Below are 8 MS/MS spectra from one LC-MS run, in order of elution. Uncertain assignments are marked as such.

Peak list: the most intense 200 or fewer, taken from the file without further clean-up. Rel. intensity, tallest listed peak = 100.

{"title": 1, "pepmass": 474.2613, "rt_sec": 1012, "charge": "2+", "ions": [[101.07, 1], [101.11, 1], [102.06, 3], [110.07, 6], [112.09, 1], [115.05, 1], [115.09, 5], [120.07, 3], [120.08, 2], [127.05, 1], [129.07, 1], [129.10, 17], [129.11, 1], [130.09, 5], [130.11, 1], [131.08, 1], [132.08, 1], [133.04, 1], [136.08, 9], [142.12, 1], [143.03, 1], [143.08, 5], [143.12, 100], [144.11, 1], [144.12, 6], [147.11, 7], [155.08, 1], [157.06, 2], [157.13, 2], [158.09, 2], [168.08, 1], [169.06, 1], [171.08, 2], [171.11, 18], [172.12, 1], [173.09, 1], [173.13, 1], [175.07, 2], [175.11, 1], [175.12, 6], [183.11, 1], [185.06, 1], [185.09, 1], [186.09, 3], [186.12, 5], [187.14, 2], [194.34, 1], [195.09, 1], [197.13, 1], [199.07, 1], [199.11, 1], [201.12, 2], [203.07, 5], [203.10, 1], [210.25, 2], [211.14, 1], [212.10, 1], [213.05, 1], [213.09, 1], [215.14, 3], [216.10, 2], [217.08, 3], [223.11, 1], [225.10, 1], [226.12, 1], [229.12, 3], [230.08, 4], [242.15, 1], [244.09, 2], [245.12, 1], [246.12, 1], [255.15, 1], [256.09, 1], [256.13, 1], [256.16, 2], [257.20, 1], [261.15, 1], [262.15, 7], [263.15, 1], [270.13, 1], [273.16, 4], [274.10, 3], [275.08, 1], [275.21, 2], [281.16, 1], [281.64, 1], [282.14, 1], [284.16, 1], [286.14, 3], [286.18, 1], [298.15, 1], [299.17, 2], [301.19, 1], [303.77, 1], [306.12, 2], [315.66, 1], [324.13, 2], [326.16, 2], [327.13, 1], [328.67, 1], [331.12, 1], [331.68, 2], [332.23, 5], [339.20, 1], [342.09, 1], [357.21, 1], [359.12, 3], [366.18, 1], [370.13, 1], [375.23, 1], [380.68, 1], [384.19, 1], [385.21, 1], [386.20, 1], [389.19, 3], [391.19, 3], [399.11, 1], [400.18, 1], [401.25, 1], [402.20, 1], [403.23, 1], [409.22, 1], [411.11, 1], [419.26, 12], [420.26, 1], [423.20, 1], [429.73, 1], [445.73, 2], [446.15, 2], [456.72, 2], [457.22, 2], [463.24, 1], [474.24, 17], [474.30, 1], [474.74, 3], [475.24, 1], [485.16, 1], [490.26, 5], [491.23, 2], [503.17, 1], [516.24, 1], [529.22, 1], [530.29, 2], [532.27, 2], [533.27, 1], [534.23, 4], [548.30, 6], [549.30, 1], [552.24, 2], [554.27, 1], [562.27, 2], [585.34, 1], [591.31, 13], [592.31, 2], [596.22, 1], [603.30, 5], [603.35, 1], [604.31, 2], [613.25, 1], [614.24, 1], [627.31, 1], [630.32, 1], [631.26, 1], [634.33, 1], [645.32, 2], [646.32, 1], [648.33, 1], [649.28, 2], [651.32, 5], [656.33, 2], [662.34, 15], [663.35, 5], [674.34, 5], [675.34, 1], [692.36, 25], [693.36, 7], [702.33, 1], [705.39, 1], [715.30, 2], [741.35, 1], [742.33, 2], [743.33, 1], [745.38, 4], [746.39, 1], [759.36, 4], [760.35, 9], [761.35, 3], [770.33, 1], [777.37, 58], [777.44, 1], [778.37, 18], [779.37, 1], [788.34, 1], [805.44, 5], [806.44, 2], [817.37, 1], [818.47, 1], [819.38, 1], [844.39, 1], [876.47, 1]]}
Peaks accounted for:
175.12  y1
262.15  y2
391.19  y3
490.26  y4
591.31  y5
692.36  y6
805.44  y7
403.23  y7^2
876.47  y8
143.08  b2
256.16  b3
357.21  b4
158.09  y1-NH3
245.12  y2-NH3
429.73  y8-H2O^2
339.20  b4-H2O
115.09  a2
102.06  immonium E
112.09  immonium R-NH3
263.15  y2 iso1
592.31  y5 iso1
693.36  y6 iso1
806.44  y7 iso1
Proposed sequence: AAITTVESR 0.99
Elemental formula: C39H70N12O15 | Calculated mass: 946.5084 Da | Explained intensity: 15% | Source protein: Lysosomal alpha-glucosidase-like (LOC116308764, A0A6P8J4W8) | Order not fixed by the main ion series: none

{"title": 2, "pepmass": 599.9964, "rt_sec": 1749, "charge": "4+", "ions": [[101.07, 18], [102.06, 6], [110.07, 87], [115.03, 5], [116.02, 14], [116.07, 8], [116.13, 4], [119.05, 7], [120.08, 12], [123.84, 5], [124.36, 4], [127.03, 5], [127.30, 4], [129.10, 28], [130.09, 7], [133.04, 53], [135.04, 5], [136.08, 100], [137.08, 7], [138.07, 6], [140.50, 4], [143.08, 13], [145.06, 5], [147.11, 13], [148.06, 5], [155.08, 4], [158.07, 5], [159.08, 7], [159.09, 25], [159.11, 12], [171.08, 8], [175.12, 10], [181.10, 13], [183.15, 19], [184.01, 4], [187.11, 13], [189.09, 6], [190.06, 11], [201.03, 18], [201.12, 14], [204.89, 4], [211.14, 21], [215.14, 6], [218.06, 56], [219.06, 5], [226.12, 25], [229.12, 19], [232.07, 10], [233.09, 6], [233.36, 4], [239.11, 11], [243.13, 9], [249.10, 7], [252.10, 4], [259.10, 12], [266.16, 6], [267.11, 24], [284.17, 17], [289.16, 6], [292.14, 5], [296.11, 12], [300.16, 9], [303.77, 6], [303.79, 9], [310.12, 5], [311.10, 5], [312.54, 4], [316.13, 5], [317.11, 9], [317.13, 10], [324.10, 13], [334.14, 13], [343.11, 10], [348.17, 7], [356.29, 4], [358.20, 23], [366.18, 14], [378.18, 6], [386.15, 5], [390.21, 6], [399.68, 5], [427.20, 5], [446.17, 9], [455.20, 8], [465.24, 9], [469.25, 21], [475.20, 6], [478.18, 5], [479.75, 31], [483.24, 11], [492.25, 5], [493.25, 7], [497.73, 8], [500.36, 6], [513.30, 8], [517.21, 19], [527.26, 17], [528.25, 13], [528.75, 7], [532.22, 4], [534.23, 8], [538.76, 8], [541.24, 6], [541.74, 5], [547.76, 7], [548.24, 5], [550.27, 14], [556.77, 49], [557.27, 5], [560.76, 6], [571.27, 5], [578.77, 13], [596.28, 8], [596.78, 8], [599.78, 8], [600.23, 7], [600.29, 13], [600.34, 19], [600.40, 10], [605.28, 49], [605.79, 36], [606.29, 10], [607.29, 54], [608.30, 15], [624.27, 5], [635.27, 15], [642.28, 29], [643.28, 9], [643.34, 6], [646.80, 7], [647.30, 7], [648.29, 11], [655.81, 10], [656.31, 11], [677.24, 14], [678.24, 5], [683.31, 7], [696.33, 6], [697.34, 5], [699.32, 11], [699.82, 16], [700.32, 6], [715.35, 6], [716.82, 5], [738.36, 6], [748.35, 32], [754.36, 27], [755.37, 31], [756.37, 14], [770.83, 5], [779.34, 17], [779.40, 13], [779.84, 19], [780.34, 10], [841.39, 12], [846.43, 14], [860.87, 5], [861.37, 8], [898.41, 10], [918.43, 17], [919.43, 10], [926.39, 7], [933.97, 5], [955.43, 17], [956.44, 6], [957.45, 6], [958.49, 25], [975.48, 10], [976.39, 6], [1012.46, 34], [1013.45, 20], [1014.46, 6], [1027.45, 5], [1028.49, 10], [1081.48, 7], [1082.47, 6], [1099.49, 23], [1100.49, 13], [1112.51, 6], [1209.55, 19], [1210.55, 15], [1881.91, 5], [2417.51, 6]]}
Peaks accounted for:
147.11  y1
284.17  y2
527.26  y4
642.28  y5
755.37  y6
918.43  y7
528.25  y8^2
1112.51  y9
1209.55  y10
605.28  y10^2
655.81  y11^2
699.32  y12^2
779.34  y13^2
860.87  y14^2
218.06  b2
317.13  b3
446.17  b4
517.21  b5
677.24  b6
129.10  y1-H2O
130.09  y1-NH3
266.16  y2-H2O
624.27  y5-H2O
548.24  y9-NH3^2
596.28  y10-H2O^2
646.80  y11-H2O^2
770.83  y13-NH3^2
190.06  a2
292.14  internal PGH
300.16  internal VEA
102.06  immonium E
110.07  immonium H
133.04  immonium C(cam)
136.08  immonium Y
137.08  immonium Y iso1
219.06  b2 iso1
528.75  y8^2 iso1
596.78  y10-H2O^2 iso1
605.79  y10^2 iso1
606.29  y10^2 iso2
643.28  y5 iso1
647.30  y11-H2O^2 iso1
656.31  y11^2 iso1
678.24  b6 iso1
699.82  y12^2 iso1
700.32  y12^2 iso2
756.37  y6 iso1
779.84  y13^2 iso1
780.34  y13^2 iso2
861.37  y14^2 iso1
919.43  y7 iso1
1210.55  y10 iso1
Proposed sequence: GC(cam)VEAC(cam)YC(cam)STPGHYLN(deam)NEHK 0.95
Elemental formula: C99H145N29O35S3 | Calculated mass: 2395.9620 Da | Explained intensity: 40% | Source protein: Mucin-5AC-like (LOC116293413, A0A6P8HLS4) | Order not fixed by the main ion series: G1-C2, N17-E18

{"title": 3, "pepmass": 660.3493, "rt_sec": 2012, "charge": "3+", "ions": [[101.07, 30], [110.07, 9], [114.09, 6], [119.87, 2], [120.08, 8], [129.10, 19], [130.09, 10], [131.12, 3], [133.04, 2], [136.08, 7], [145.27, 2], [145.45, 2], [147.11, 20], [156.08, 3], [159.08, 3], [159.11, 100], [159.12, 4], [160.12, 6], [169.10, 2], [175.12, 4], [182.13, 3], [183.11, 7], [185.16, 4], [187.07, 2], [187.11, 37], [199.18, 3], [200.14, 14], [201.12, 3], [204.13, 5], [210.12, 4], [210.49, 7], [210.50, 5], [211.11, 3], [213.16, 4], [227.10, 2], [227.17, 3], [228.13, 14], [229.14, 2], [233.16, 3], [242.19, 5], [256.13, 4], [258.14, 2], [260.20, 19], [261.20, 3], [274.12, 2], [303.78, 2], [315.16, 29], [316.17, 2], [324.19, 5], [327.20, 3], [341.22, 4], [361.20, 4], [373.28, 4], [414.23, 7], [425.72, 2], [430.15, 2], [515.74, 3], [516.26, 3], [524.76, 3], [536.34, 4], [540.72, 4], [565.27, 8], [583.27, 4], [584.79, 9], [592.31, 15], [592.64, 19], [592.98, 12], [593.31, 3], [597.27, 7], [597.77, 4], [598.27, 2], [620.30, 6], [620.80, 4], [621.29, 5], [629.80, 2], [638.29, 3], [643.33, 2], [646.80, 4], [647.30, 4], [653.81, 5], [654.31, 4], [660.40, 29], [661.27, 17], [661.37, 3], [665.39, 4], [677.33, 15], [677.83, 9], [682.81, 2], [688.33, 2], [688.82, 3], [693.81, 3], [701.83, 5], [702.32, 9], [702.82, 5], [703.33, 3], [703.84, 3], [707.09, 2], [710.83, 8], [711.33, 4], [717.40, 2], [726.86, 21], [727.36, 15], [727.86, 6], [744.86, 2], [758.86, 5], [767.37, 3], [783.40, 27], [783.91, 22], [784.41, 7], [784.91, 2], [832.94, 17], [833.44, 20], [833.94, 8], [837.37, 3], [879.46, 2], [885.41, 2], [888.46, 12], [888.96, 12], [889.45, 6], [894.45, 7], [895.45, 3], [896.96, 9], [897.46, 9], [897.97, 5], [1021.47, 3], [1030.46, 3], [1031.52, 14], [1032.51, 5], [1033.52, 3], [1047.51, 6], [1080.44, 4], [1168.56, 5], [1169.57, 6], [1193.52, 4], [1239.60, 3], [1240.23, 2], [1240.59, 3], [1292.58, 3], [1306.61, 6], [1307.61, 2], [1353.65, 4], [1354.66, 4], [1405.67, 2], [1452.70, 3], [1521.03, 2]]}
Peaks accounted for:
147.11  y1
260.20  y2
373.28  y3
536.34  y4
665.39  y5
894.45  y7
1031.52  y8
516.26  y8^2
1168.56  y9
584.79  y9^2
1239.60  y10
620.30  y10^2
1353.65  y11
677.33  y11^2
1452.70  y12
726.86  y12^2
783.40  y13^2
832.94  y14^2
896.96  y15^2
187.11  b2
315.16  b3
414.23  b4
129.10  y1-H2O
130.09  y1-NH3
242.19  y2-H2O
324.19  y5-H2O^2
888.46  y15-NH3^2
169.10  b2-H2O
159.11  a2
185.16  internal VI-CO
199.18  internal II-CO
200.14  internal VQ-CO
213.16  internal VI
227.17  internal II
228.13  internal VQ
327.20  internal VQV
341.22  internal QVI
101.07  immonium Q
110.07  immonium H
136.08  immonium Y
160.12  a2 iso1
229.14  internal VQ iso1
261.20  y2 iso1
316.17  b3 iso1
620.80  y10^2 iso1
677.83  y11^2 iso1
727.36  y12^2 iso1
727.86  y12^2 iso2
783.91  y13^2 iso1
784.41  y13^2 iso2
784.91  y13^2 iso3
833.44  y14^2 iso1
833.94  y14^2 iso2
888.96  y15-NH3^2 iso1
895.45  y7 iso1
897.46  y15^2 iso1
897.97  y15^2 iso2
1032.51  y8 iso1
1033.52  y8 iso2
1169.57  y9 iso1
1354.66  y11 iso1
Proposed sequence: SVQVIVNAHHNDEYIIK 0.99
Elemental formula: C88H139N25O27 | Calculated mass: 1978.0272 Da | Explained intensity: 64% | Source protein: Endothelin-converting enzyme 1-like (LOC116294768, A0A6P8HST7) | Order not fixed by the main ion series: S1-V2, N11-D12

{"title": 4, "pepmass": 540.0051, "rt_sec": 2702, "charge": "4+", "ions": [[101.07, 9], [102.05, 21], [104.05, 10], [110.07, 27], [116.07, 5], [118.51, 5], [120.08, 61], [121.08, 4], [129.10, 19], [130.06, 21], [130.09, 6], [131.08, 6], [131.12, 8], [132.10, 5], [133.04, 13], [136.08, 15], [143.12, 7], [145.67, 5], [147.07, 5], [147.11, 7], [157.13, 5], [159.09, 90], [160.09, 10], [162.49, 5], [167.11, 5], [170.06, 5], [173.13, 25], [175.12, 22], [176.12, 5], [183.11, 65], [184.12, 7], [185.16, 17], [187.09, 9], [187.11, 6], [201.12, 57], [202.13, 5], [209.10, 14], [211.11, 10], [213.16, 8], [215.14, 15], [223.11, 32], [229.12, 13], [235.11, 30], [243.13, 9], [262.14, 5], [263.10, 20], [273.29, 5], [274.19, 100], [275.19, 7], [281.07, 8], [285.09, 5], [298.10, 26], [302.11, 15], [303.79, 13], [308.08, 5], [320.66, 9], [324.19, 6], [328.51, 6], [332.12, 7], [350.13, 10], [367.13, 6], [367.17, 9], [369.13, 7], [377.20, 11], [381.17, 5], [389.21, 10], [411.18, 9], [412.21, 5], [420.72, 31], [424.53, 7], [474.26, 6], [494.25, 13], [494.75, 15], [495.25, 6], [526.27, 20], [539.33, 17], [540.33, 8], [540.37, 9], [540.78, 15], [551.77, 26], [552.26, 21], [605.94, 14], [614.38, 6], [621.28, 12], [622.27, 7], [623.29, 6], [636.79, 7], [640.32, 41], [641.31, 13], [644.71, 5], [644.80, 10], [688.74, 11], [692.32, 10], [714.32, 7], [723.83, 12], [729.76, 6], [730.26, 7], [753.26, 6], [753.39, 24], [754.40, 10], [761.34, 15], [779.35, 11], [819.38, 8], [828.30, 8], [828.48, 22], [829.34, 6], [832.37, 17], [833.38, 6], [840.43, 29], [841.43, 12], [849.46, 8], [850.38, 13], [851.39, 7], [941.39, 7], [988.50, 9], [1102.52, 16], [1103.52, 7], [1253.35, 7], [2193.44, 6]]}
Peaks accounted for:
175.12  y1
274.19  y2
389.21  y3
526.27  y4
640.32  y5
320.66  y5^2
753.39  y6
377.20  y6^2
840.43  y7
420.72  y7^2
494.25  y8^2
1102.52  y9
551.77  y9^2
644.80  y10^2
723.83  y12^2
229.12  b2
623.29  y5-NH3
412.21  y7-NH3^2
819.38  y14-NH3^2
211.11  b2-H2O
324.19  b3-H2O
621.28  b5-H2O
692.32  b6-H2O
779.35  b7-H2O
850.38  b8-H2O
102.05  a1
201.12  a2
185.16  internal VI-CO
209.10  internal HA
213.16  internal VI
235.11  internal FS
263.10  internal DF
298.10  internal C(cam)H
302.11  internal WD
332.12  internal DFS-H2O
350.13  internal DFS
367.13  internal NHD
367.17  internal HASA
369.13  internal C(cam)HA
411.18  internal IC(cam)H
110.07  immonium H
120.08  immonium F
133.04  immonium C(cam)
159.09  immonium W
121.08  immonium F iso1
160.09  immonium W iso1
176.12  y1 iso1
202.13  a2 iso1
275.19  y2 iso1
494.75  y8^2 iso1
495.25  y8^2 iso2
552.26  y9^2 iso1
641.31  y5 iso1
754.40  y6 iso1
841.43  y7 iso1
851.39  b8-H2O iso1
1103.52  y9 iso1
Proposed sequence: EVIC(cam)HASAWDFSINHDVR selected as M+1 0.99
Elemental formula: C94H138N28O29S | Calculated mass: 2154.9905 Da | Explained intensity: 62% | Source protein: Angiotensin-converting enzyme (LOC116302489, A0A6P8IMP8) | Order not fixed by the main ion series: E1-V2, I3-A6, S7-A8

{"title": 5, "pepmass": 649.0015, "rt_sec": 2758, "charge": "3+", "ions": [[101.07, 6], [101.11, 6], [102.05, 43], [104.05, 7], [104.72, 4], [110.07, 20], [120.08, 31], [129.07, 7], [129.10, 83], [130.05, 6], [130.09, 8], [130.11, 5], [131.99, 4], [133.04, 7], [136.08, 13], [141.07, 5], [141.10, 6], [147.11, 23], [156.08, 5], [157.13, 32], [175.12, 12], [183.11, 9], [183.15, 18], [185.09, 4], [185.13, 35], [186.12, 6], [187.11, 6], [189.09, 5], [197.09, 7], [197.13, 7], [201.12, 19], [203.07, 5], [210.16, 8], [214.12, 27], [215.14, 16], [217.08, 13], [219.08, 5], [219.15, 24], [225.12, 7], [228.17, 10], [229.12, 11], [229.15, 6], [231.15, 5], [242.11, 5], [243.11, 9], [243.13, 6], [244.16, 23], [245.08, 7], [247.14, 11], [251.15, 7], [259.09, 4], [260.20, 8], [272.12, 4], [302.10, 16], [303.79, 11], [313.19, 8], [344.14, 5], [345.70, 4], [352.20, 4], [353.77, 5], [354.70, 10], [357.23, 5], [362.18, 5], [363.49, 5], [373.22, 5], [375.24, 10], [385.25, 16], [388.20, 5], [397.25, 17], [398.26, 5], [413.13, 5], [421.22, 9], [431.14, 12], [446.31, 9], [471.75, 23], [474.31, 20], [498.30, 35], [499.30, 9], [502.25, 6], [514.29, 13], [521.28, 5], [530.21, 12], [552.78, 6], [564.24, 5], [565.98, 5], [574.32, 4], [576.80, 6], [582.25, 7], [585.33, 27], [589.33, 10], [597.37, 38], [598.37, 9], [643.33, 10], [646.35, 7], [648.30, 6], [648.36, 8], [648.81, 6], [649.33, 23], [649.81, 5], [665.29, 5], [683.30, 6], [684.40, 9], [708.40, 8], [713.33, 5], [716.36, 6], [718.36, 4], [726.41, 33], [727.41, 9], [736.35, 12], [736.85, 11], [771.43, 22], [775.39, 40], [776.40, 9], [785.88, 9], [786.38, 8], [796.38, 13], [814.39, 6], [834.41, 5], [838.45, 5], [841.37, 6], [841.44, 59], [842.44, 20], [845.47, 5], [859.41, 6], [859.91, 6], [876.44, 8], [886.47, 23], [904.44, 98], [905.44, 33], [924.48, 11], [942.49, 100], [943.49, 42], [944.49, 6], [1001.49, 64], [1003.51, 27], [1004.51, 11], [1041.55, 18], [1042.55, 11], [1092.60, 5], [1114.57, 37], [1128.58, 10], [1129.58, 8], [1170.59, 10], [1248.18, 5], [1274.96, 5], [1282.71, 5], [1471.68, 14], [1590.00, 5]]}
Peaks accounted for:
147.11  y1
260.20  y2
397.25  y3
814.39  y6
942.49  y7
471.75  y7^2
185.13  b2
643.33  b6
1001.49  b9
129.10  y1-H2O
130.09  y1-NH3
796.38  y6-H2O
157.13  a2
101.07  immonium Q
101.11  immonium K
102.05  immonium E
110.07  immonium H
133.04  immonium C(cam)
130.11  y1-H2O iso1
398.26  y3 iso1
943.49  y7 iso1
944.49  y7 iso2
Proposed sequence: LAIESEDSRKQC(cam)EHLK selected as M+2 0.90
Elemental formula: C80H135N25O29S | Calculated mass: 1941.9578 Da | Explained intensity: 28% | Source protein: Nucleoprotein TPR-like (LOC116291516, A0A6P8HFI8) | Order not fixed by the main ion series: L1-A2, I3-E6, D7-R9, Q11-E13

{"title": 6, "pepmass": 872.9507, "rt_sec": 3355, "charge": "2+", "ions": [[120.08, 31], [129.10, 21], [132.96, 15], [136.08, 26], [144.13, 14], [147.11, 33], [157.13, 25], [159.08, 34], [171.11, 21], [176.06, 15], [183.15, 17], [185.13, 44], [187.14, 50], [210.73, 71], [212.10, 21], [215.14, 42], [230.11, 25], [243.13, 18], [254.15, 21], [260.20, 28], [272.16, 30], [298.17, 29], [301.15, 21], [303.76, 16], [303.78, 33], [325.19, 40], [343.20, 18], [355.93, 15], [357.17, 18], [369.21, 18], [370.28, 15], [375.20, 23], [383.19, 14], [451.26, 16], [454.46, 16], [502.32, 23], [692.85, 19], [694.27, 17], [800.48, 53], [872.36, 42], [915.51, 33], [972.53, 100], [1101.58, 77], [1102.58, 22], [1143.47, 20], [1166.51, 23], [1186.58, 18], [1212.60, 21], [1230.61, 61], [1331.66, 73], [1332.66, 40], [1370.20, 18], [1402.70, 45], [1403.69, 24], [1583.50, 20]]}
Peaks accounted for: none made
Proposed sequence: no peptide assigned

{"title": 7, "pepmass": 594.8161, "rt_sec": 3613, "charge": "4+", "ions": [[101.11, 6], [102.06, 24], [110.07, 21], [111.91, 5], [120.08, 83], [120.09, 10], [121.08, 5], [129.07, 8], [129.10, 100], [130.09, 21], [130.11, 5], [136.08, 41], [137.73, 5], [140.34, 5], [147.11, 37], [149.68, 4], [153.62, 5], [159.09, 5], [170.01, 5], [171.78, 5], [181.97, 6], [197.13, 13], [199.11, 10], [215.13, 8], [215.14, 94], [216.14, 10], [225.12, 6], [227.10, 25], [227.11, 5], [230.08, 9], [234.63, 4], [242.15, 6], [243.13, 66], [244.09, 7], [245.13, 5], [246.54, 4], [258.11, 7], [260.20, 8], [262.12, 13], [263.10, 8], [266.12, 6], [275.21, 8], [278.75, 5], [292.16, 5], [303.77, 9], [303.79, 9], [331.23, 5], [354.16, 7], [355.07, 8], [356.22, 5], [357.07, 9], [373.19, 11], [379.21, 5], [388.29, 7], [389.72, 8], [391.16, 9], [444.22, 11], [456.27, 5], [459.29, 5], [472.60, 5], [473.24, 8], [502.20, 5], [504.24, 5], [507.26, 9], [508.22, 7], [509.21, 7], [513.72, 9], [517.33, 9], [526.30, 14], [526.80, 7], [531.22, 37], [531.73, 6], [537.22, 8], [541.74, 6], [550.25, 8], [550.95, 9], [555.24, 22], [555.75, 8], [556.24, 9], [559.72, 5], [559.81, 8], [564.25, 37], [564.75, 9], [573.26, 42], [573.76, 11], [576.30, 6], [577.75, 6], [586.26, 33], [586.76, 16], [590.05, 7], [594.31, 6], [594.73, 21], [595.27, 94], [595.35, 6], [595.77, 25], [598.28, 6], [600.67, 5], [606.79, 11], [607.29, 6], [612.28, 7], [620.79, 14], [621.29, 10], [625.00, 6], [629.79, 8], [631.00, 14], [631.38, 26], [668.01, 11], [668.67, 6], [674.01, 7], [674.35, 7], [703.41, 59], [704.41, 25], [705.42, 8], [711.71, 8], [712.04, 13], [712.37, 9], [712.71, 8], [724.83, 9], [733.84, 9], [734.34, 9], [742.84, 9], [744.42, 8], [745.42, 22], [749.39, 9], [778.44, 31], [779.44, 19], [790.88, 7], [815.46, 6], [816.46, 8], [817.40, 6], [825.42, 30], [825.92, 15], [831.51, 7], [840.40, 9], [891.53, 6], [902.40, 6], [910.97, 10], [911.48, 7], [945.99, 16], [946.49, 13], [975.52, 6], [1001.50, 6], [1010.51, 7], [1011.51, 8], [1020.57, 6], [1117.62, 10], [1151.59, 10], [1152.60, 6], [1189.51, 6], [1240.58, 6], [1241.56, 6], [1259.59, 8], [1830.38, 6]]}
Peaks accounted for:
147.11  y1
260.20  y2
331.23  y3
459.29  y4
703.41  y6
831.51  y7
526.30  y9^2
825.42  y14^2
945.99  y17^2
631.00  y17^3
1010.51  y18^2
674.01  y18^3
711.71  y19^3
243.13  b2
356.22  b3
129.10  y1-H2O
130.09  y1-NH3
1001.50  y18-H2O^2
225.12  b2-H2O
215.14  a2
242.15  internal AGI
258.11  internal EAG
373.19  internal PFQ
379.21  internal IHQ
391.16  internal AFDG
101.11  immonium K
102.06  immonium E
110.07  immonium H
120.08  immonium F
136.08  immonium Y
121.08  immonium F iso1
130.11  y1-H2O iso1
216.14  a2 iso1
526.80  y9^2 iso1
674.35  y18^3 iso1
704.41  y6 iso1
705.42  y6 iso2
712.04  y19^3 iso1
712.37  y19^3 iso2
712.71  y19^3 iso3
825.92  y14^2 iso1
946.49  y17^2 iso1
Proposed sequence: IELEAGIHQAFDGYKPFQALK selected as M+1 0.90
Elemental formula: C111H167N27O31 | Calculated mass: 2374.2321 Da | Explained intensity: 42% | Source protein: Uncharacterized protein LOC116305028 (LOC116305028, A0A6P8IUU8) | Order not fixed by the main ion series: I1-E2, A5-I7, H8-D12, G13-Y14, P16-F17

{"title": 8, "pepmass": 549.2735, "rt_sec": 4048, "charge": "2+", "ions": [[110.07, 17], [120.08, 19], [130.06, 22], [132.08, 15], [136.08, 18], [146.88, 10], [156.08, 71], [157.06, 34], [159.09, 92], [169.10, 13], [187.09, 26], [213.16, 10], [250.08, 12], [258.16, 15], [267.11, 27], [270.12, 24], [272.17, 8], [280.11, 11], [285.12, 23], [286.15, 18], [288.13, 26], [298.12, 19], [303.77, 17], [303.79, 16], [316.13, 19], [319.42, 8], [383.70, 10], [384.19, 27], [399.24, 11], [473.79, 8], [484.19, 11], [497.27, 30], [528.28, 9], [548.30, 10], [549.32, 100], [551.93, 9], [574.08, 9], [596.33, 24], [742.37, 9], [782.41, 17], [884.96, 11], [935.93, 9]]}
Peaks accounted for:
156.08  y1
285.12  y2
384.19  y3
497.27  y4
596.33  y5
782.41  y6
316.13  b2
267.11  y2-H2O
298.12  b2-H2O
484.19  b3-H2O
288.13  a2
213.16  internal VL
258.16  internal WV-CO
286.15  internal WV
399.24  internal WVL
110.07  immonium H
159.09  immonium W
Proposed sequence: EWWVLVEH 0.99
Elemental formula: C54H72N12O13 | Calculated mass: 1096.5342 Da | Explained intensity: 51% | Source protein: Natterin-4-like (LOC116306141, A0A6P8IY19) | Order not fixed by the main ion series: E1-W2

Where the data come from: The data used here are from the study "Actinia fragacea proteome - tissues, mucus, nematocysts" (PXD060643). Sample from Actinia fragacea. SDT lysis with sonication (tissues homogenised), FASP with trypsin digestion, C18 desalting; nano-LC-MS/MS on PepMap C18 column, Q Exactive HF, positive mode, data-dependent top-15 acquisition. Recorded for this sample: extract: SDT buffer protein extract, trypsin digest. The digesting enzyme was trypsin. Fragmentation by HCD; spectra measured on Q Exactive HF.